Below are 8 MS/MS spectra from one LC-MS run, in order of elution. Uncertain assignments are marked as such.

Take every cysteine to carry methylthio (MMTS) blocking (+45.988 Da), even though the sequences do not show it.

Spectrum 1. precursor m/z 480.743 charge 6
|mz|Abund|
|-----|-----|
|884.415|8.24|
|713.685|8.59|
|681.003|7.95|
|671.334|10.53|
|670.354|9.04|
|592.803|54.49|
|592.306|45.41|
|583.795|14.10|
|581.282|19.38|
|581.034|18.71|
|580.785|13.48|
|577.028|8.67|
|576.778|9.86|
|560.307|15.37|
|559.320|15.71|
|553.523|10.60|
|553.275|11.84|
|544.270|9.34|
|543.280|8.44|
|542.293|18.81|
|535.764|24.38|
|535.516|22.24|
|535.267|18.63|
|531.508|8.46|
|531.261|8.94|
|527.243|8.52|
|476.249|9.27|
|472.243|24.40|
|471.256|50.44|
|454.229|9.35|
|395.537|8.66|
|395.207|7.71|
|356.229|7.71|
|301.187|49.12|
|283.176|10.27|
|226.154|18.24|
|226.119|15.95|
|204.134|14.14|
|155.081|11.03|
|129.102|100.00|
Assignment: KLNDAQAPKEEDNNKPGKEDNNKPGK picked at isotope +1, probability 30% / KLNDAQAPKEEDNNKPGKEDNN(+0.98)KPGK, probability 20% / KLNDAQAPKEEDNNKPGKEDN(+0.98)NKPGK, probability 15% / KLNDAQAPKEEDNN(+0.98)KPGKEDNNKPGK, probability 10%
Fragment matches (top candidate):
129.102  y1-H2O
204.134  y2
283.176  y3-H2O
301.187  y3
356.229  b3
395.207  y11³⁺
395.537  y11³⁺ isotope
454.229  b4-NH3
471.256  b4
527.243  internal PGKED
535.267  y10-NH3²⁺
542.293  b5
583.795  y11-NH3²⁺
592.306  y11²⁺
592.803  y11²⁺ isotope
670.354  b6
681.003  y18³⁺
884.415  y8-NH3

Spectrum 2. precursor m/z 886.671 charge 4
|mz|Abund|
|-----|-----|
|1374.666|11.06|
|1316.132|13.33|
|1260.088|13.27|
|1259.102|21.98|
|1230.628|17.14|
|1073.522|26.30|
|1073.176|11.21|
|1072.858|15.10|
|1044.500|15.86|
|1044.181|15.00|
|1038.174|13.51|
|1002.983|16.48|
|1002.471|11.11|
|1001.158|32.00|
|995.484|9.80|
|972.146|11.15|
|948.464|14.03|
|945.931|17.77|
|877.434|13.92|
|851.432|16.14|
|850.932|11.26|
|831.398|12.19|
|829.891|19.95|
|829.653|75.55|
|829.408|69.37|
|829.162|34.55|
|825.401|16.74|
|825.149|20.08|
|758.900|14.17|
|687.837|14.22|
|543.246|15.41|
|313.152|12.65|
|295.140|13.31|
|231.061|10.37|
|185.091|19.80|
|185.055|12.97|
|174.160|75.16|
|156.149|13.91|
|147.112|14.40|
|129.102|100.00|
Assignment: DDPSQSANVLGEAQKLNDSQ(+0.98)APKADAQQNNFNK, probability 65% / DDPSQSANVLGEAQKLN(+0.98)DSQAPKADAQQNNFNK, probability 15%
Positional isomers that this scan does not fully resolve.
Fragment matches (top candidate):
129.102  y1-H2O
147.112  y1
231.061  b2
295.140  internal PSQ-H2O
313.152  internal PSQ
687.837  y12²⁺
831.398  y15²⁺
877.434  y24³⁺
945.931  y17²⁺
948.464  y26³⁺
972.146  y27³⁺
1001.158  y28³⁺
1002.471  y18²⁺
1072.858  y30³⁺
1259.102  y23²⁺
1374.666  y12

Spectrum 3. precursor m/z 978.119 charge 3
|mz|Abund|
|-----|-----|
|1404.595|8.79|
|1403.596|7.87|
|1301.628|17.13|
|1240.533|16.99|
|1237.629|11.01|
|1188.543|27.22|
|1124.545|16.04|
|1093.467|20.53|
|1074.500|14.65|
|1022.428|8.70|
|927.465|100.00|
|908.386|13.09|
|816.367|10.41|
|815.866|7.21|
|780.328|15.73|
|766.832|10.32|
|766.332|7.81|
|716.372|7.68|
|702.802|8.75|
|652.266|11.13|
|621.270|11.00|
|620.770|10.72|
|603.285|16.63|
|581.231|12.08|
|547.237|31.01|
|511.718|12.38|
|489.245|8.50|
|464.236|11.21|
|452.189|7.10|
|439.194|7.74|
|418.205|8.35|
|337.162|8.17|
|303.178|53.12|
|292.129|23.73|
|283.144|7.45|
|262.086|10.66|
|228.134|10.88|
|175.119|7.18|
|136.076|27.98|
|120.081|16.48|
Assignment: AQHDEAQQNAFYQVLNM(+15.99)PNLNADQR picked at isotope +1, probability 90%
Fragment matches:
120.081  immonium F
136.076  immonium Y
175.119  y1
228.134  internal QV
262.086  internal NM(+15.99)
292.129  internal YQ
303.178  y2
337.162  b3
418.205  y3
452.189  b4
464.236  y8²⁺
489.245  y4
511.718  b9²⁺
547.237  b10²⁺
581.231  b5
603.285  y5
620.770  b11²⁺
621.270  b11²⁺ isotope
652.266  b6
716.372  y6
766.332  b13²⁺
766.832  b13²⁺ isotope
780.328  b7
815.866  b14²⁺
816.367  b14²⁺ isotope
908.386  b8
927.465  y8
1022.428  b9
1074.500  y9
1093.467  b10
1124.545  y10-CH4SO
1188.543  y10
1237.629  y11-CH4SO
1240.533  b11
1301.628  y11
1403.596  b12
1404.595  b12 isotope

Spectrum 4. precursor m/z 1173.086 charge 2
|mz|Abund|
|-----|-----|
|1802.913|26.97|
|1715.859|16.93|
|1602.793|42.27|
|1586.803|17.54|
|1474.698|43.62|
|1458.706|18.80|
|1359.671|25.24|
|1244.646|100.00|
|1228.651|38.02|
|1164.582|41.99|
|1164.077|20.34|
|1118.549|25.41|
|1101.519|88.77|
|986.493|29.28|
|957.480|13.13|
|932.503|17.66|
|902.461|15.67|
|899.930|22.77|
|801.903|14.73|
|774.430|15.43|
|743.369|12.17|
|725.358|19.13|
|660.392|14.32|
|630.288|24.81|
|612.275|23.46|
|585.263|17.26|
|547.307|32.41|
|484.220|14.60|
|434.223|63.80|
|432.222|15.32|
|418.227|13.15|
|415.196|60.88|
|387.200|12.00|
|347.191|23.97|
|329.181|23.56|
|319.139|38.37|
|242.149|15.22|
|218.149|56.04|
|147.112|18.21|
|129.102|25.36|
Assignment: NGFIQ(-17.03)SLKDDPSQSANLLSEAK, probability 90%
Fragment matches:
129.102  y1-H2O
147.112  y1
218.149  y2
319.139  b3
329.181  y3-H2O
347.191  y3
415.196  b4-NH3
432.222  b4
434.223  y4
547.307  y5
585.263  internal PSQSAN
612.275  b6-H2O
630.288  b6
660.392  y6
725.358  b7-H2O
743.369  b7
774.430  y7
801.903  y15²⁺
899.930  b17²⁺
932.503  y9
957.480  y18²⁺
986.493  b9
1101.519  b10
1164.077  prec-H2O²⁺
1164.582  prec-H2O²⁺ isotope
1244.646  y12
1359.671  y13
1474.698  y14
1602.793  y15
1802.913  y17

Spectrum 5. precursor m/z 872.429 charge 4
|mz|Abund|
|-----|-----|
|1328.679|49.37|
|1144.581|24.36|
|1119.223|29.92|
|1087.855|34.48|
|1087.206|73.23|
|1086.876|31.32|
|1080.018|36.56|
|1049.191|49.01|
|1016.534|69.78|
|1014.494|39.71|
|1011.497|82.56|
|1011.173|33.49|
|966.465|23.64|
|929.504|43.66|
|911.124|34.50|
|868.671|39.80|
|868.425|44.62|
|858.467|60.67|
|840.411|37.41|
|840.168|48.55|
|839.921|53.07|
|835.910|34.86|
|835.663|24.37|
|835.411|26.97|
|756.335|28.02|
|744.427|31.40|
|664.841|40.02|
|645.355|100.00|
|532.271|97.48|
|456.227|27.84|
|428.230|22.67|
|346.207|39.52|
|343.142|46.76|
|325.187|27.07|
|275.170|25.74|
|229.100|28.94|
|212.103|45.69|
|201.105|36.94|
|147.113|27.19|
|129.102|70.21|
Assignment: MPNLNADQRN(+0.98)GFIQSLKDDPSQSANVLGEAQK, probability 80% / MPNLNADQRNGFIQ(+0.98)SLKDDPSQSANVLGEAQK, probability 5% / MPNLNADQ(+0.98)RNGFIQSLKDDPSQSANVLGEAQK, probability 5%
Positional isomers that this scan does not fully resolve.
Fragment matches (top candidate):
129.102  y1-H2O
147.113  y1
201.105  a2
212.103  internal PN
229.100  b2
275.170  y2
325.187  internal PNL
343.142  b3
346.207  y3
428.230  a4
456.227  b4
532.271  y5
645.355  y6
664.841  y13²⁺
744.427  y7
756.335  b7
835.411  y16-NH3²⁺
835.910  y16-NH3²⁺ isotope
858.467  y8
911.124  y25³⁺
929.504  y9
1016.534  y10
1080.018  b19²⁺
1086.876  y30³⁺
1087.206  y30³⁺ isotope
1119.223  y31³⁺
1328.679  y13

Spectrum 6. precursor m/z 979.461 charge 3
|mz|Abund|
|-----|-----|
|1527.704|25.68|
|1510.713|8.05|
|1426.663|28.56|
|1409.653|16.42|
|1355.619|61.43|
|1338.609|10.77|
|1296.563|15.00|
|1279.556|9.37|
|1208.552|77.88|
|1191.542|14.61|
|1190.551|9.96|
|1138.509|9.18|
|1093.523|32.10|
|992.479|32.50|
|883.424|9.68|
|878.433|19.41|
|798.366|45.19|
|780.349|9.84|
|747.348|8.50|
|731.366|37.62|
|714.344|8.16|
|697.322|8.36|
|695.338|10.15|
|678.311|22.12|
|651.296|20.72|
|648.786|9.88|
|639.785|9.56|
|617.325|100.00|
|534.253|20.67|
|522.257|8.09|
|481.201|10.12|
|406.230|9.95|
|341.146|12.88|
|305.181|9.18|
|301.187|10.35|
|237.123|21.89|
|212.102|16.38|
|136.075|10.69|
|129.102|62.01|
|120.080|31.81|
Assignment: TYKEEFPNEGTLTAFN(+0.98)TNFNPNTGTK, probability 99%
Fragment matches:
120.080  immonium F
129.102  y1-H2O
136.075  immonium Y
212.102  internal PN
237.123  a2
305.181  y3
341.146  internal PNE
406.230  y4
522.257  b4
534.253  internal KEEF
617.325  y6
639.785  b11-H2O²⁺
648.786  b11²⁺
651.296  b5
678.311  y12²⁺
714.344  y7-NH3
731.366  y7
747.348  b13-NH3²⁺
780.349  b6-H2O
798.366  b6
878.433  y8
992.479  y9
1093.523  y10
1138.509  b9
1190.551  y11-H2O
1208.552  y11
1279.556  b11-NH3
1296.563  b11
1355.619  y12
1409.653  b12
1426.663  y13
1510.713  b13
1527.704  y14

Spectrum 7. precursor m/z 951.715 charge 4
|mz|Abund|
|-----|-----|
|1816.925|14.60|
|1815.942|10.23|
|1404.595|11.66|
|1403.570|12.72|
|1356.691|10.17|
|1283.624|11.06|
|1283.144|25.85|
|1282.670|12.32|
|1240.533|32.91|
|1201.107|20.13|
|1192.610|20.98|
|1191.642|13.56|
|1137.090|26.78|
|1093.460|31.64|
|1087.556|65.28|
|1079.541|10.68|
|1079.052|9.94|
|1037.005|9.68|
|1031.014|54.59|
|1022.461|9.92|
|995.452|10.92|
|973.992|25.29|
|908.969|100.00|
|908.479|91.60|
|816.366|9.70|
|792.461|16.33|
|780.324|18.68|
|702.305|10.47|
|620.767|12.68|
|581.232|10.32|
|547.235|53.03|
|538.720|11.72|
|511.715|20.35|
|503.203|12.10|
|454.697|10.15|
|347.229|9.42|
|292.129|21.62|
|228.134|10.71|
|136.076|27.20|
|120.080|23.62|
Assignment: AQHDEAQQNAFYQVLNMPNLNADQRN(+0.98)GFIQSLK, probability 85%
Fragment matches:
120.080  immonium F
136.076  immonium Y
228.134  internal QV
292.129  internal YQ
347.229  y3
454.697  b8²⁺
503.203  b9-NH3²⁺
511.715  b9²⁺
538.720  b10-NH3²⁺
547.235  b10²⁺
581.232  b5
620.767  b11²⁺
702.305  b12²⁺
780.324  b7
792.461  y7
908.479  y16²⁺
973.992  y17²⁺
1031.014  y18²⁺
1079.052  y19-NH3²⁺
1087.556  y19²⁺
1093.460  b10
1137.090  y20²⁺
1191.642  y10
1192.610  y21-NH3²⁺
1201.107  y21²⁺
1240.533  b11
1282.670  y22²⁺
1403.570  b12
1815.942  y16

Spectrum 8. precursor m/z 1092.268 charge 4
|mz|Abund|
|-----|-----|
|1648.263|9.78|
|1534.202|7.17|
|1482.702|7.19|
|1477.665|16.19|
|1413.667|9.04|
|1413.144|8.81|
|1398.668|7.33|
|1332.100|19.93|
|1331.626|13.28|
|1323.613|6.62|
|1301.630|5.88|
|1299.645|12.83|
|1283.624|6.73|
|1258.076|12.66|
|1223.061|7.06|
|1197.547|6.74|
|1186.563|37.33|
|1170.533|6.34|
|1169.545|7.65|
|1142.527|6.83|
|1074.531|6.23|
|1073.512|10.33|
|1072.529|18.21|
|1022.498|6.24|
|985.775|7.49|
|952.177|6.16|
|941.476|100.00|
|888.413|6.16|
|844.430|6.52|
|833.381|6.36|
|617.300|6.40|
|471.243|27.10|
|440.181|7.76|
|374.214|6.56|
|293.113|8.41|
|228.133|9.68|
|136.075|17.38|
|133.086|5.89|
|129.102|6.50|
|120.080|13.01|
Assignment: LNDSQAPKADAQQN(+0.98)NFNKDQQSAFYEILNMPNLNEAQR, probability 20% / LNDSQAPKADAQQNNFN(+0.98)KDQQSAFYEILNMPNLNEAQR, probability 15% / LNDSQAPKADAQQNN(+0.98)FNKDQQSAFYEILNMPNLNEAQR, probability 15% / LNDSQAPKADAQQ(+0.98)NNFNKDQQSAFYEILNMPNLNEAQR, probability 10%
Positional isomers that this scan does not fully resolve.
Fragment matches (top candidate):
120.080  immonium F
136.075  immonium Y
228.133  b2
293.113  internal YE
374.214  y3
440.181  internal FYE
471.243  y8²⁺
617.300  y5
844.430  y7
941.476  y8
1022.498  b10-H2O
1072.529  y9
1142.527  b30³⁺
1169.545  y10-NH3
1170.533  b21-NH3²⁺
1186.563  y10
1258.076  b23²⁺
1299.645  y11
1413.144  b25²⁺
1477.665  b26²⁺
1534.202  b27²⁺

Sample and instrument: The proteins underwent trypsin digestion. Peptides were fragmented with HCD.